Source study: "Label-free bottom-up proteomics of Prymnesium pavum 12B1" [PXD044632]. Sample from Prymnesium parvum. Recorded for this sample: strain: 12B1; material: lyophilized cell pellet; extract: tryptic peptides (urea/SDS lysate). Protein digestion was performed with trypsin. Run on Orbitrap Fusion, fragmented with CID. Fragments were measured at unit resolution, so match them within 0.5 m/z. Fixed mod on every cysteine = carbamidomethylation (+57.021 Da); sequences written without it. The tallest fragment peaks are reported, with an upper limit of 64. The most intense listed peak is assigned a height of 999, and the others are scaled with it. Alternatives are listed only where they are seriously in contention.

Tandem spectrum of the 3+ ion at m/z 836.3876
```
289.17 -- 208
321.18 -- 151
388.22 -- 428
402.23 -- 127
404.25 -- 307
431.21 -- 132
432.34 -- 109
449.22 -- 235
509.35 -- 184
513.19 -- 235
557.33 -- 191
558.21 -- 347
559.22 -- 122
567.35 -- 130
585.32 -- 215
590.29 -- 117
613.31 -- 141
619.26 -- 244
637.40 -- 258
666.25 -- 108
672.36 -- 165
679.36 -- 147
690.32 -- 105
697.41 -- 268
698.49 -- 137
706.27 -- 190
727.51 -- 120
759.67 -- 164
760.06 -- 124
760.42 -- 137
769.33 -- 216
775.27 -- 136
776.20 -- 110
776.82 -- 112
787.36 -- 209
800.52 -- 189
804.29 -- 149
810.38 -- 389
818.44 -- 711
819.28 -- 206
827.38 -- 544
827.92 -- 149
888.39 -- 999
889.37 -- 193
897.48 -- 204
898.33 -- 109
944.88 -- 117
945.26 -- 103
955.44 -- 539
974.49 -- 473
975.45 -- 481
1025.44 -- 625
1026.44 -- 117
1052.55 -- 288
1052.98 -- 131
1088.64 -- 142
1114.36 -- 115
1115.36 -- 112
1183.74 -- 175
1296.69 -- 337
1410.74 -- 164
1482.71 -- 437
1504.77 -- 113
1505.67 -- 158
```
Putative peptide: TEGRPLDADVELWHGPDNTPCK
Match confidence: probable
Monoisotopic mass: 2506.1547 Da | Mass error: -5.5 ppm | Share of listed intensity explained: 39% | Measured neutral mass: 2506.141 Da
Explained peaks: 404.25 y3 | 619.26 y5 | 888.39 y8 | 1025.44 y9 | 727.51 y12(2+) | 776.82 y13(2+) | 769.33 b7 | 955.44 b9 | 1296.69 b12 | 1482.71 b13 | 810.38 b14(2+) | 944.88 b17(2+) | 1052.55 b19(2+) | 289.17 y2-H2O | 637.40 b6-NH3 | 513.19 y9(2+) or a5 | 889.37 y8 13C | 1026.44 y9 13C